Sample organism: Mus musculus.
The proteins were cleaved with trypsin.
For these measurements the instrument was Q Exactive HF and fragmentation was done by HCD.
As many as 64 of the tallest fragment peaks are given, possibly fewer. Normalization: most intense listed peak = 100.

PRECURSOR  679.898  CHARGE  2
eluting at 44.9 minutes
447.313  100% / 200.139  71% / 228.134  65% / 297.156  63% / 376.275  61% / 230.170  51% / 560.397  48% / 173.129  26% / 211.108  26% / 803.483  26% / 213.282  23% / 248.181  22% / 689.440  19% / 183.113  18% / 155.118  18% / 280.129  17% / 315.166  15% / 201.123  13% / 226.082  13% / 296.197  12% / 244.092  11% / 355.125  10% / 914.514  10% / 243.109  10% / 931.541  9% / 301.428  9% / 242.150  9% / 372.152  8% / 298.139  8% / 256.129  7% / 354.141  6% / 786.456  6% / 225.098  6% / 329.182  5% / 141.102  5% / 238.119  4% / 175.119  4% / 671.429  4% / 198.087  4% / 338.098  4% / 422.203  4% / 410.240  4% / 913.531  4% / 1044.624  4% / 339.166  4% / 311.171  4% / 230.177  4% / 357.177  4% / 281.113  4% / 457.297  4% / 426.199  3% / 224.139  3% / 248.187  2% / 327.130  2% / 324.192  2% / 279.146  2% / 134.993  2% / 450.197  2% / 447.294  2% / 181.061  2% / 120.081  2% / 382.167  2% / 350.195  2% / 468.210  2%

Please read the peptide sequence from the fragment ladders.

Precursor at m/z 679.898 and 2+, hence neutral mass 1357.781 Da.

y ions read from the C-terminal end; the starting point is water plus a proton (19.018):
y1 376.275: +357.257 = K(+229.16)
y2 447.313: +71.038 = A
y3 560.397: +113.084 = L/I
y4 689.440: +129.043 = E
y5 803.483: +114.043 = N
y6 931.541: +128.058 = Q
y7 1044.624: +113.083 = L/I
From the final y ion to the whole peptide (MH+): 314.16 = a gap of unknown composition

b series (read from the N-terminus; start 1.007, a proton):
b2 228.134: +227.127 = maybe A + R, or L/I + N, or Q + V; order not shown
b3 315.166: +87.032 = S

Together the steps give {227.127}SLQNELAK[TMT6plex], with each open stretch written as its mass. I and L are not distinguished.

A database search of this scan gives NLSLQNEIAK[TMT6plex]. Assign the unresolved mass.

227.127 = NL (calculated 227.127)
Total: 1357.777 Da calculated, 1357.781 Da from the precursor.

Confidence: 99%
Annotation: 173.13 = internal LS-28, 183.11 = internal LS-18, 200.14 = a2, 201.12 = internal LS, 211.11 = b2-17, 226.08 = internal NE-18, 228.13 = b2, 230.17 = tag ion, 242.15 = internal LQ, 243.11 = internal QN, 244.09 = internal NE, 297.16 = b3-18, 298.14 = b3-17, 311.17 = internal SLQ-18, 315.17 = b3, 329.18 = internal SLQ, 339.17 = internal NEI-18, 354.14 = internal QNE-18, 357.18 = internal NEI, 372.15 = internal QNE, 376.28 = y1, 410.24 = b4-18, 447.31 = y2, 560.40 = y3, 671.43 = y4-18, 689.44 = y4, 786.46 = y5-17, 803.48 = y5, 913.53 = y6-18, 914.51 = y6-17, 931.54 = y6, 1044.62 = y7